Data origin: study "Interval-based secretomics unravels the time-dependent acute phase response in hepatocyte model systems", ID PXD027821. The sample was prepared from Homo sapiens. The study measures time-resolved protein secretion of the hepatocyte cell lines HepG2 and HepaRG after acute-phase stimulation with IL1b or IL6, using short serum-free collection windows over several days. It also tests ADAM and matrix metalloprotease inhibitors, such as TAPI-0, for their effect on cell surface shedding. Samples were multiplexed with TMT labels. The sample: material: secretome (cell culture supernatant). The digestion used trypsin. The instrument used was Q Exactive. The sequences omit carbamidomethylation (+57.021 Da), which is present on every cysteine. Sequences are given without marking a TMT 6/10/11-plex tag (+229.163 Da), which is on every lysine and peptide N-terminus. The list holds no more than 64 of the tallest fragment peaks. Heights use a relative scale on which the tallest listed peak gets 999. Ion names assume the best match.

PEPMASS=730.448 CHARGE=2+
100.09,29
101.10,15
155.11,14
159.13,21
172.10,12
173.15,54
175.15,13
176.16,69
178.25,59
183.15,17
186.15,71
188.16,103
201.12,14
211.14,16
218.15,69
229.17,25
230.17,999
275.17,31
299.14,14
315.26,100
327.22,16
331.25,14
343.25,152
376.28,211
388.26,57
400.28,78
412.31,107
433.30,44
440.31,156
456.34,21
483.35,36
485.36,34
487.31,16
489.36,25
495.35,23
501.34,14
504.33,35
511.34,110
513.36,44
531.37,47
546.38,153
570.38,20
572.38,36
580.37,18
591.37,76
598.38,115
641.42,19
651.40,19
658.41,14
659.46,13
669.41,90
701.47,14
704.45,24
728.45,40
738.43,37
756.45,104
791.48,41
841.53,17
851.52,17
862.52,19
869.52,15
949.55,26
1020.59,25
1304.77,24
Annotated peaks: 376.28: y1 +K, 504.33: y2 +Q, 591.37: y3 +S, 704.45: y4 +I, 791.48: y5 +S, 862.52: y6 +A, 949.55: y7 +S, 1020.59: y8 +A, 327.22: b1 +P, 440.31: b2 +L, 511.34: b3 +A, 598.38: b4 +S, 669.41: b5 +A, 756.45: b6 +S, 869.52: b7 +I, 487.31: y2-NH3, 580.37: b4-H2O, 651.40: b5-H2O, 738.43: b6-H2O, 851.52: b7-H2O, 412.31: a2, 483.35: a3, 570.38: a4, 641.42: a5, 728.45: a6, 841.53: a7, 230.17: intact tag
Shortlist: {"PLASASISQK": 0.99}
Chemical formula: C59[13C]8H116N14[15N]2O19
Matched intensity: 61%
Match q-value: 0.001
Protein match: Tyrosine-protein phosphatase non-receptor type 23 (PTPN23, Q9H3S7)
Taxon: Homo sapiens
Observed mass: 1458.881 Da